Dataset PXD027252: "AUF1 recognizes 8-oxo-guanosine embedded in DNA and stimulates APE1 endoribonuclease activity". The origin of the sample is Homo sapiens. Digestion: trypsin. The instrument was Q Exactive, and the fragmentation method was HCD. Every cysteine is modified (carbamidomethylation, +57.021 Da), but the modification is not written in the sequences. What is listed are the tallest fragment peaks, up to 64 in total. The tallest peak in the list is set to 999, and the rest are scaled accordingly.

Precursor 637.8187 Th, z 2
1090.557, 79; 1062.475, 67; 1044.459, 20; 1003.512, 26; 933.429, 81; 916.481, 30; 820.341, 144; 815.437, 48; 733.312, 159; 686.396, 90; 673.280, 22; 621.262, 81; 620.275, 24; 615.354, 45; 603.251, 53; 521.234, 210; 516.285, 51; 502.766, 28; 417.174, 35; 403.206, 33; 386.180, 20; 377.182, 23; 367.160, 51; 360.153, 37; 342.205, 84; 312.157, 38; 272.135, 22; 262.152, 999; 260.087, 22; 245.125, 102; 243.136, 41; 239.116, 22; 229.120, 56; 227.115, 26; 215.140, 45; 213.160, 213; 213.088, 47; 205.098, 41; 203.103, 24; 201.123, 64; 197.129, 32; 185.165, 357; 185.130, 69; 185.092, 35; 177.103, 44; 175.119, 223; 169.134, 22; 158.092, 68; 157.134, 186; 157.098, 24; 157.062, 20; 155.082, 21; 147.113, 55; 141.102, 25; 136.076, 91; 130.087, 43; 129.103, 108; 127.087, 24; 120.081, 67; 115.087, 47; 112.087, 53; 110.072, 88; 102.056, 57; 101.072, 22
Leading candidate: LVELSPDGSDSR, firm, 99%
PTMs: none
Formula: C52H87N15O22
Precursor mass error: +6.1 ppm
Backbone bonds with an ion: 8 of 11
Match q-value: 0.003
Measured neutral mass: 1273.623 Da
Stretches of unproven order: L1-V2, P6-D7, G8-S9
Explained peaks:
175.119 → y1
262.152 → y2
377.182 → y3
521.234 → y5
733.312 → y7
367.160 → y7^2
820.341 → y8
933.429 → y9
1062.475 → y10
213.160 → b2
342.205 → b3
158.092 → y1-NH3
245.125 → y2-NH3
360.153 → y3-NH3
1044.459 → y10-H2O
185.165 → a2
157.098 → internal-SP-CO
185.092 → internal-SP
201.123 → internal-LS
213.088 → internal-PD
215.140 → internal-EL-CO
229.120 → internal-VE
243.136 → internal-EL
260.087 → internal-DGS
102.056 → imm E
112.087 → imm R-NH3